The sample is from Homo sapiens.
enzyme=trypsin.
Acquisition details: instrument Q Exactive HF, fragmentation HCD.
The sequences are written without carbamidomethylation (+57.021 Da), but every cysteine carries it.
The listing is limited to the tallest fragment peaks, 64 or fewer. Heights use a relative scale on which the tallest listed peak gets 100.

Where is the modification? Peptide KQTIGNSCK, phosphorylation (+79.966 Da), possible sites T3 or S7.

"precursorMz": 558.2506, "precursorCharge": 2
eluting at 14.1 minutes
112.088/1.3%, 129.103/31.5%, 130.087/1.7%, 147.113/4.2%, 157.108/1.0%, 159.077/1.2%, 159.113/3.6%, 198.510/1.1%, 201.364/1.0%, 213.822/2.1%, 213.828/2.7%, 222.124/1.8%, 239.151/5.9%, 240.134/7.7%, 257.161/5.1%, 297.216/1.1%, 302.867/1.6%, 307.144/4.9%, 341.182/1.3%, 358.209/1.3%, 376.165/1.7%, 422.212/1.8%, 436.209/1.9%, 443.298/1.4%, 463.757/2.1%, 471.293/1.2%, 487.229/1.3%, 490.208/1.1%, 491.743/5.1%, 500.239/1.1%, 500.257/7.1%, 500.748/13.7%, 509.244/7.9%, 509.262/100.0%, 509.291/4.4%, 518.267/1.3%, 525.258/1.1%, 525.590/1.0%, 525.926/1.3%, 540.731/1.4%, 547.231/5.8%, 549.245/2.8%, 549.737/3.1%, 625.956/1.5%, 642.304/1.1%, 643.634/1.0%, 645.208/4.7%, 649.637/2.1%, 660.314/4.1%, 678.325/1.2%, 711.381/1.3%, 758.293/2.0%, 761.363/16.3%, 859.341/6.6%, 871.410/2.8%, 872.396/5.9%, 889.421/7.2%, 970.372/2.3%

Evidence: b3 at 358.209, y5 at 645.208 and y6 at 758.293. Fits S7. Does not fit T3. The modification sits at S7, so the peptide is KQTIGNS(ph)CK.

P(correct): 99%
Labelled peaks: 147.113 = y1 +K | 307.144 = y2 +C | 645.208 = y5 +GNS(ph) | 758.293 = y6 +I | 859.341 = y7 +T | 257.161 = b2 +KQ | 358.209 = b3 +T | 471.293 = b4 +I | 129.103 = y1-H2O | 130.087 = y1-NH3 | 376.165 = y3-H3PO4 | 490.208 = y4-H3PO4 | 547.231 = y5-H3PO4 | 660.314 = y6-H3PO4 | 761.363 = y7-H3PO4 | 889.421 = y8-H3PO4 | 970.372 = y8-NH3 | 239.151 = b2-H2O | 240.134 = b2-NH3 | 341.182 = b3-NH3 | 711.381 = b7-H3PO4 | 871.410 = b8-H3PO4 | 436.209 = b8-H3PO4(2+) | 443.298 = a4 | 509.262 = prec-H3PO4(2+) | 549.245 = prec-H2O(2+) | 549.737 = prec-NH3(2+)